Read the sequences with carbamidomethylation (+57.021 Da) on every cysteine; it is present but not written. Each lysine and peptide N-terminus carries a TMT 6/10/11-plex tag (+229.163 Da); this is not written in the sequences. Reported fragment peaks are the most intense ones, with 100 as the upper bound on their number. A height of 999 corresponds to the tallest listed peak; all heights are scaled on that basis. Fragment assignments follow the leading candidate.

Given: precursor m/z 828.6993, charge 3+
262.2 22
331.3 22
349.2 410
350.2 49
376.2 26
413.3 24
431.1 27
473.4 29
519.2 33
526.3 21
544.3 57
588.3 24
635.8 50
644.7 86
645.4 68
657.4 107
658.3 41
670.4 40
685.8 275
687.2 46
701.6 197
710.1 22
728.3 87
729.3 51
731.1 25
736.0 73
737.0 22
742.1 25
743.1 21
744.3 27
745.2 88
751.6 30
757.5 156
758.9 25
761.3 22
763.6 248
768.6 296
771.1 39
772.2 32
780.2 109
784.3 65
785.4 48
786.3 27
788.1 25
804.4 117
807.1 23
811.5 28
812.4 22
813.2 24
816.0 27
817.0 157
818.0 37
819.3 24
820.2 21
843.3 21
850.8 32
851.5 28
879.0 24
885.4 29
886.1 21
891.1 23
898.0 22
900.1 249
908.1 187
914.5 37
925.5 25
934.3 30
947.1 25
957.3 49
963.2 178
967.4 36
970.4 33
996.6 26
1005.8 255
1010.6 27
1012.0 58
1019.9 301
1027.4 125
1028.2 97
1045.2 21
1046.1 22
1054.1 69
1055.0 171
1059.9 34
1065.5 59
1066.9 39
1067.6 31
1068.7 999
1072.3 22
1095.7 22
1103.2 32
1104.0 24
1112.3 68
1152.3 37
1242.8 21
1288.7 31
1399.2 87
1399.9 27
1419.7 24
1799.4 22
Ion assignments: y(2) at 262.2, y(3) at 349.2, y(5) at 519.2, y(9) at 1065.5, y(17)++ at 914.5, y(19)++ at 1027.4, b(2) at 431.1, b(3) at 544.3, b(4) at 657.4, b(5) at 728.3, b(8) at 957.3, b(9) at 1072.3, b(11) at 1288.7, b(11)++ at 644.7, b(12) at 1419.7, b(14)++ at 843.3, b(15)++ at 900.1, b(17)++ at 1012.0, b(18)++ at 1068.7, y(6)-H3PO4 at 588.3, y(9)-H3PO4 at 967.4, b(3)-H2O at 526.3, b(13)-H3PO4++ at 745.2, b(17)-H3PO4++ at 963.2, b(18)-H3PO4++ at 1019.9, a(6) at 757.5, y(3) 13C at 350.2, b(4) 13C at 658.3, b(5) 13C at 729.3
Plausible peptides: {"NSLLAGGDDDTMS(ph)VIS(ph)GISSR": "very likely, 95%"}
Mods: phosphorylation on S13 and phosphorylation on S16; Formula: C92[13C]4H165N26[15N]O43P2S; Calculated monoisotopic mass: 2483.0855 Da; Error: -3.8 ppm; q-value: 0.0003; Protein: Cohesin subunit SA-2 (STAG2, Q8N3U4); Taxon: Homo sapiens; Observed mass: 2483.076 Da; Order not fixed by the main ion series: N1-S2, G6-D8, D10-T11, S13-V14, S20-R21

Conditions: Sample origin: Homo sapiens. Sample conditions: strain: HEK293T; material: cells; extract: phosphopeptide enrichment (Fe-NTA); fraction: 4. Digestion: trypsin. Fragment spectra were generated by CID and measured on Orbitrap Fusion Lumos. Fragment tolerance: 0.5 m/z.